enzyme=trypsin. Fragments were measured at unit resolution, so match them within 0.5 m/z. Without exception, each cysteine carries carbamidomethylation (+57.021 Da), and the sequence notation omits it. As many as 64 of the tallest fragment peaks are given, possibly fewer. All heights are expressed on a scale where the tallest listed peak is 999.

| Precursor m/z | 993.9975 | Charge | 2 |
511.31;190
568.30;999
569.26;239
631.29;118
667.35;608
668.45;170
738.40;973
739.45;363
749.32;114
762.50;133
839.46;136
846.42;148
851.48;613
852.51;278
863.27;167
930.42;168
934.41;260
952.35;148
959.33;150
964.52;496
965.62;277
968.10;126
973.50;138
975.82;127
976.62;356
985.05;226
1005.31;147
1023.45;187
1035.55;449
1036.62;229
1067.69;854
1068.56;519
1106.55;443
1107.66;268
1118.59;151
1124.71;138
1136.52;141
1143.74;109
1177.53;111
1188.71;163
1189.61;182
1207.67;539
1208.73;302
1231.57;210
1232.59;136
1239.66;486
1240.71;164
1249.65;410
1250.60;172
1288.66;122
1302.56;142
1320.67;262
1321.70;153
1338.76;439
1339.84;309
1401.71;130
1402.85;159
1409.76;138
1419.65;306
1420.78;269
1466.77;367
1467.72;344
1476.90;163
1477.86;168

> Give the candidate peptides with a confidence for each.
{"YAGASAGAMTAALLAVGYNSK": "99%"}

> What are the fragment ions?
{"511.31": "y4+", "568.30": "y5+", "569.26": "y5+ iso1", "631.29": "b8-H2O+", "667.35": "y6+", "668.45": "y6+ iso1", "738.40": "y7+", "739.45": "y7+ iso1", "851.48": "y8+", "852.51": "y8+ iso1", "934.41": "b11-H2O+", "952.35": "b11+", "964.52": "y9+", "965.62": "y9+ iso1", "985.05": "parent-H2O++", "1023.45": "b12+", "1035.55": "y10+", "1036.62": "y10+ iso1", "1106.55": "y11+", "1107.66": "y11+ iso1", "1118.59": "b13-H2O+", "1136.52": "b13+", "1207.67": "y12+", "1208.73": "y12+ iso1", "1231.57": "b14-H2O+", "1232.59": "b14-H2O+ iso1", "1249.65": "b14+", "1250.60": "b14+ iso1", "1302.56": "b15-H2O+", "1320.67": "b15+", "1338.76": "y13+", "1339.84": "y13+ iso1", "1401.71": "b16-H2O+", "1409.76": "y14+", "1419.65": "b16+", "1420.78": "b16+ iso1", "1466.77": "y15+", "1467.72": "y15+ iso1", "1476.90": "b17+", "1477.86": "b17+ iso1"}